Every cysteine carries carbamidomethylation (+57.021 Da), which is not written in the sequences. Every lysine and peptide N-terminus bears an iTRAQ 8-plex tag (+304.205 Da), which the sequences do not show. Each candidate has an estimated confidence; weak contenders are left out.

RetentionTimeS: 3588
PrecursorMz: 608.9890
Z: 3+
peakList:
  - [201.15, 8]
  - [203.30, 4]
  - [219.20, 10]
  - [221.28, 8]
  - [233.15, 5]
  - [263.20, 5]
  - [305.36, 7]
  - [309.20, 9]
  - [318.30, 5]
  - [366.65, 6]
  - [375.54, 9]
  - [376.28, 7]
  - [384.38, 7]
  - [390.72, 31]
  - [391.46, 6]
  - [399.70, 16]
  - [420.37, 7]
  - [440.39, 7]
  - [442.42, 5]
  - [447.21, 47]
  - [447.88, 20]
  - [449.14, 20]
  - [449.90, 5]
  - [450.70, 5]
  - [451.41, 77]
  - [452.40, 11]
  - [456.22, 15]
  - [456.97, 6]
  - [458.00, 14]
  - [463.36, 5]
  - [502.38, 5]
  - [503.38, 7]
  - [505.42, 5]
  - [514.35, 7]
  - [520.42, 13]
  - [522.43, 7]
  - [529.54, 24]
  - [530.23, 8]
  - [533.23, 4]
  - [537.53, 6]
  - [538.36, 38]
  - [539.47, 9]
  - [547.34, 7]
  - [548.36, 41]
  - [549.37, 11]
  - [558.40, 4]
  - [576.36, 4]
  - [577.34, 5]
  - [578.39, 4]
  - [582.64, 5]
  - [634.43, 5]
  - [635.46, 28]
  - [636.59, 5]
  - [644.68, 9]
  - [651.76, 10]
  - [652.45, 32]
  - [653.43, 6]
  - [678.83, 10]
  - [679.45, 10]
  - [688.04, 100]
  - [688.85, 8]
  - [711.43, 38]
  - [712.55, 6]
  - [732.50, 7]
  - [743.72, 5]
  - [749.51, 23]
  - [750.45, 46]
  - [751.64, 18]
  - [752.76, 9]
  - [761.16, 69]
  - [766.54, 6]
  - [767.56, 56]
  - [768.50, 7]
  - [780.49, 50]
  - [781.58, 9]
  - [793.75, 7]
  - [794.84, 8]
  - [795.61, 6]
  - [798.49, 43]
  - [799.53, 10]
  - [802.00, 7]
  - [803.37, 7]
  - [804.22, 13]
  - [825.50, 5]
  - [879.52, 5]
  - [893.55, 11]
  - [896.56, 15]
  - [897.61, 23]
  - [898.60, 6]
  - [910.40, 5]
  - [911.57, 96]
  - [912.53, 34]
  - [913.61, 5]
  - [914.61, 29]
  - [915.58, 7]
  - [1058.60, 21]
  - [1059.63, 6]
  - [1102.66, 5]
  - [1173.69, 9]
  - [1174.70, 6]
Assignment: DGAYSLFDNSK (99%)
Modified residues: only the fixed ones
Calculated mass: 1823.9515 Da
Share of listed intensity explained: 68%
Backbone bonds with an ion: 9 of 10
Order taken from the database: G2-A3
Peak assignments:
y1 +K	451.41
y2 +S	538.36
y3 +N	652.45
y4 +D	767.56
y5 +F	914.61
y5++	458.00
y6++ +L	514.35
b1 +D	420.37
b3 +GA	548.36
b4 +Y	711.43
b5 +S	798.49
b5++	399.70
b6 +L	911.57
b6++	456.22
b7 +F	1058.60
b8 +D	1173.69
b9++ +N	644.68
b10++ +S	688.04
y3-H2O	634.43
y4-H2O	749.51
y4-NH3	750.45
y5-H2O	896.56
b5-H2O	780.49
b5-H2O++	390.72
b6-H2O	893.55
b6-H2O++	447.21
a3 or y2-H2O	520.42
b7++ or b3-H2O	530.23
y3-NH3 or b9-H2O++	635.46
y1 M+1	452.40
y2 M+1	539.47
b3 M+1	549.37
y3 M+1	653.43
b4 M+1	712.55
y4-NH3 M+1	751.64
y4 M+1	768.50
b5-H2O M+1	781.58
b5 M+1	799.53
b6 M+1	912.53
y5 M+1	915.58
b7 M+1	1059.63
b8 M+1	1174.70

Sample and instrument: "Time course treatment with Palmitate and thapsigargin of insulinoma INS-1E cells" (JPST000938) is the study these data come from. Material from Rattus rattus was analysed. Recorded for this sample: material: INS-1E insulinoma cells; strain: INS-1E. Digestion enzyme: trypsin. Measured on LTQ Orbitrap Velos (CID). Fragment m/z values are accurate only to about 0.5.